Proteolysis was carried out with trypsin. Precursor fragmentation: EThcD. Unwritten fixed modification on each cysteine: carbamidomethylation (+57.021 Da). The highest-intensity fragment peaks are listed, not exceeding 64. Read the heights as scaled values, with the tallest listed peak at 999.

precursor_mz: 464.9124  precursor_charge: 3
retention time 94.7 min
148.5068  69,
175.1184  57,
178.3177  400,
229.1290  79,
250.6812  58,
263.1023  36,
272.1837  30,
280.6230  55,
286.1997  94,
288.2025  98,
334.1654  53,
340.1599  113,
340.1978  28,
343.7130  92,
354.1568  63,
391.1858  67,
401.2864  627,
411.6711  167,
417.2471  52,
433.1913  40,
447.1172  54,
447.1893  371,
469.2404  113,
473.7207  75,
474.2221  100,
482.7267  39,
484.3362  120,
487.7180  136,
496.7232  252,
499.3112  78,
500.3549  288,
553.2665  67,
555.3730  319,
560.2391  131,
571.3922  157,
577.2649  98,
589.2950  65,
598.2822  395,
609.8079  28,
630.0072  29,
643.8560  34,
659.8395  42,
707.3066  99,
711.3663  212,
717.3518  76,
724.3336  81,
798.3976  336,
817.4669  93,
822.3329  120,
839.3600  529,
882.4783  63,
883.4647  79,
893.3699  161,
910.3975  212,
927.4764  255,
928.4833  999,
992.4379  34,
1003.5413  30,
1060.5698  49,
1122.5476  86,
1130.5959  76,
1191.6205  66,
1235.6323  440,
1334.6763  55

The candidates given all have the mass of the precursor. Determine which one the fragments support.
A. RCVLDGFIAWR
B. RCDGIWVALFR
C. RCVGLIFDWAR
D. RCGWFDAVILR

(D)

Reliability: high, 99%
Peak labels:
ion	m/z
y1	175.12
y4++	250.68
internal-FD	263.10
z2	272.18
b4++	280.62
y5++	286.20
y2	288.20
c2	334.17
y6++	343.71
b5++	354.16
c3	391.19
y3	401.29
b6++	411.67
y7++	417.25
b7++	447.19
z4	484.34
b8-H2O++	487.72
b8++	496.72
y4	500.35
b9++	553.27
z5	555.37
b4	560.24
y5	571.39
c4	577.26
b10++	609.81
b5	707.31
c5	724.33
z7	817.47
b6	822.33
c6	839.36
b7	893.37
c7	910.40
b8	992.44
z8	1003.54
z9	1060.57
c9	1122.55
c10	1235.63